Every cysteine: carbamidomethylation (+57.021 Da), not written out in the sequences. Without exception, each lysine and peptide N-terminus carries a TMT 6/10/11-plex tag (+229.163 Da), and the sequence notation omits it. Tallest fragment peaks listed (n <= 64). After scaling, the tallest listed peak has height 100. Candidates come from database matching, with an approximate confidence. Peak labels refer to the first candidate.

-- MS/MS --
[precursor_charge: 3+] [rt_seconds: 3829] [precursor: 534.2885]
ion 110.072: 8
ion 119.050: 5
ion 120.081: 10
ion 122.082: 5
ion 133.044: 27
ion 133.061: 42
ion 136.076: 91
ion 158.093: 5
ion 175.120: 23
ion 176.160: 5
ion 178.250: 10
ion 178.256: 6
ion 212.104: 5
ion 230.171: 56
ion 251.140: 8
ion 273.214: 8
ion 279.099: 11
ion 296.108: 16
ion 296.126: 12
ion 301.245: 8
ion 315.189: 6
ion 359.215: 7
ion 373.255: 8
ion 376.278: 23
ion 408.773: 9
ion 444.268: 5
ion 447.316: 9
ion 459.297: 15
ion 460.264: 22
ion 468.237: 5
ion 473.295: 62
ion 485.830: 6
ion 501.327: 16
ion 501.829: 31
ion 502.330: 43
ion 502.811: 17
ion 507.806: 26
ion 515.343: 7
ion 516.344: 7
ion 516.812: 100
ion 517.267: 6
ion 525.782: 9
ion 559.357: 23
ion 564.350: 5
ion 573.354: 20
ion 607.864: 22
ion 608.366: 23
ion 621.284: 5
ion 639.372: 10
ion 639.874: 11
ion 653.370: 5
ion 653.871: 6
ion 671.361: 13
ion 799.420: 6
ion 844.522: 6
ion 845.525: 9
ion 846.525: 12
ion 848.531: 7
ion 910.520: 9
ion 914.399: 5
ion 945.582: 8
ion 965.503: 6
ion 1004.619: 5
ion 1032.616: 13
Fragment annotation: b6^2 at 516.812 | imm(Y) at 136.076 | b5^2 at 473.295 | whole tag at 230.171 | y1 at 133.061 | imm(C(cam)) at 133.044 | b6-H2O^2 at 507.806 | b7^2 at 573.354 | b6 at 1032.616 | y2 at 296.126 | y2-NH3 at 279.099 | b4^2 at 408.773 | b5 at 945.582 | b3^2 at 373.255 | b8^2 isotope at 653.871 | b7-H2O^2 at 564.350 | b8^2 at 653.370 | a6 at 1004.619
Likeliest peptide: KGTAESICYN
Probability: 0.99
Mods: only the fixed ones
Elemental formula: C63[13C]8H115N15[15N]2O22S
Calculated monoisotopic mass: 1599.8332 Da
Precursor error: +6.5 ppm
Protein: Small ribosomal subunit protein uS7 (rpsG, B8G1W2)
Organism: Desulfitobacterium hafniense
Cleavage: one end was not made by the enzyme
Residues whose order the peaks leave open: K1-T3

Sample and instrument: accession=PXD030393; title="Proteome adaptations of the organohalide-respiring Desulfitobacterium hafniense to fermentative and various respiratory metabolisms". The sample derives from Desulfitobacterium hafniense DCB-2. Digestion of the proteins employed trypsin. Tandem mass spectra were obtained on Orbitrap Fusion Lumos by means of HCD fragmentation.